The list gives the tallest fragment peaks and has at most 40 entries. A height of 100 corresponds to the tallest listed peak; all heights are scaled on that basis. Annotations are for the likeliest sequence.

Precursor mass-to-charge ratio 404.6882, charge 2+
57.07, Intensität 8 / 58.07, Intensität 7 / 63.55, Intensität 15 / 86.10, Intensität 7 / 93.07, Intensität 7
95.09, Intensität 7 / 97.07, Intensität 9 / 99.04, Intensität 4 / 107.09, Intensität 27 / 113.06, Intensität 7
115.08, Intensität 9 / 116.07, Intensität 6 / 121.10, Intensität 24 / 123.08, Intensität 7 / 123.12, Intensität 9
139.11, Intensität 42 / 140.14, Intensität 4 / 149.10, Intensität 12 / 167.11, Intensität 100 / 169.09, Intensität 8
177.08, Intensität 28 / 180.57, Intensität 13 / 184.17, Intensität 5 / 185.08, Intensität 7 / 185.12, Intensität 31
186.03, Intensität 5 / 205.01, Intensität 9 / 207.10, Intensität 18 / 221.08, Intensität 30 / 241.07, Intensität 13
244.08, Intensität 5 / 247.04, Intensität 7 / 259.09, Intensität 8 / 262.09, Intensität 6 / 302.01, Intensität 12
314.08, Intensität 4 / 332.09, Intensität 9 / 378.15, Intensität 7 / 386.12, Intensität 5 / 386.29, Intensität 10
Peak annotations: none made
Top candidate: unidentified

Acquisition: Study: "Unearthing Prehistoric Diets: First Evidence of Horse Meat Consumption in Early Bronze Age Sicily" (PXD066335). Organism of origin: Homo sapiens. Sherd interior scraped and powdered; sequential acidic (SDS/TFA) and alkaline reducing (SDS/Tris/DTT) extraction at 95 °C, pooled, 2-D clean-up kit, DTT reduction, iodoacetamide alkylation, trypsin digestion; LC-MS/MS on Q Exactive Plus. The sample: material: pottery residue (ceramic sherd powder); setting: archaeological site, Early Bronze Age ritual enclosure; time: Early Bronze Age (third millennium BCE); extract: sequential acidic and alkaline SDS extraction, pooled. Enzymatic digestion was performed using trypsin. Measured on Q Exactive Plus. The peak lists were processed by MaxQuant, which moves fragments of known charge to their 1+ m/z.